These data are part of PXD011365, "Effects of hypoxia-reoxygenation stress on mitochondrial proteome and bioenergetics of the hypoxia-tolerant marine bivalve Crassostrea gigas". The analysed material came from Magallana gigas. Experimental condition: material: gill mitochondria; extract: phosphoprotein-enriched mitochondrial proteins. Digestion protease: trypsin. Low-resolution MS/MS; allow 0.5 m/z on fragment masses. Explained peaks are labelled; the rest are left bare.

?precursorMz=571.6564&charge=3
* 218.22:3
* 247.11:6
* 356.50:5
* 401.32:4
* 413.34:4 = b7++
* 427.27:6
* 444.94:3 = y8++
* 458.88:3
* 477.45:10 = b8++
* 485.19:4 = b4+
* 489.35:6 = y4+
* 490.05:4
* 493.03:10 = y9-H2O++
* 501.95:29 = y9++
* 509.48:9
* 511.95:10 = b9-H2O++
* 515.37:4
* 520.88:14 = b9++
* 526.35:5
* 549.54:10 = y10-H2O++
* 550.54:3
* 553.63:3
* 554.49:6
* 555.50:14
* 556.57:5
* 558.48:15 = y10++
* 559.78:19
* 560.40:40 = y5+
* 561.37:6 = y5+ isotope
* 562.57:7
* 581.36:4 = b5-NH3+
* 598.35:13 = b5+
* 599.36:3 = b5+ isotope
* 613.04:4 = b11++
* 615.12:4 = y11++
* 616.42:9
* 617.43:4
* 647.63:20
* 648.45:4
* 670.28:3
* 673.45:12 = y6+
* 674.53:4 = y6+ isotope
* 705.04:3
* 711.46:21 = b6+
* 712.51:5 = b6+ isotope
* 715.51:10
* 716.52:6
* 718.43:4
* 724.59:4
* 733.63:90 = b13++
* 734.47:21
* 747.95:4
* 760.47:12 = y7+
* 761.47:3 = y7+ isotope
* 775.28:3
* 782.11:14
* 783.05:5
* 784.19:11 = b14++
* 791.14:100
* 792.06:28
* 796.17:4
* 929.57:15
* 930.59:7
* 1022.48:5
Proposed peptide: LDQQLLNQSIAQITK [confident]
Modified residues: none
Share of listed intensity explained: 48%